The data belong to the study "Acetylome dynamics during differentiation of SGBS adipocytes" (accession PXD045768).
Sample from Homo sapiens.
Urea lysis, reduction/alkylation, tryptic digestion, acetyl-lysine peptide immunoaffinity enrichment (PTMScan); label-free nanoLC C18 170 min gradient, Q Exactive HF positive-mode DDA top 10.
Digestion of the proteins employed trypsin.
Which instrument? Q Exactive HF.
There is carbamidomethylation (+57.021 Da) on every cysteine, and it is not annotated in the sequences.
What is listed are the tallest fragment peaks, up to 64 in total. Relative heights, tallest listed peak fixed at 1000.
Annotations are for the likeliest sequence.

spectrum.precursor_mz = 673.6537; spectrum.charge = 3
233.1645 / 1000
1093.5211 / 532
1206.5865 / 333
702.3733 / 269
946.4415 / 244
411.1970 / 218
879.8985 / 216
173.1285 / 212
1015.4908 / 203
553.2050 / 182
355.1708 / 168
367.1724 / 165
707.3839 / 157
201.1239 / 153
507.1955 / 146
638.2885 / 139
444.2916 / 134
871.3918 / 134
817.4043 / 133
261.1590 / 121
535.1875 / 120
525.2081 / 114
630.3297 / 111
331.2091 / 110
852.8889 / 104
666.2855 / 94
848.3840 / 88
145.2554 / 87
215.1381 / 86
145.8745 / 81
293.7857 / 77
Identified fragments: 233.1645 (a2), 261.1590 (b2), 331.2091 (y2), 444.2916 (y3), 702.3733 (y5), 817.4043 (y6), 871.3918 (y15-NH3²⁺), 879.8985 (y15²⁺), 946.4415 (y7), 1093.5211 (y8), 1206.5865 (y9)
Hits:
1. FIEGGDGHLFEDEEIK(+27.99)R (0.90)
Modified residues: formylation on K16; Explained intensity: 54%; Organism: Homo sapiens; Measured neutral mass: 2017.939 Da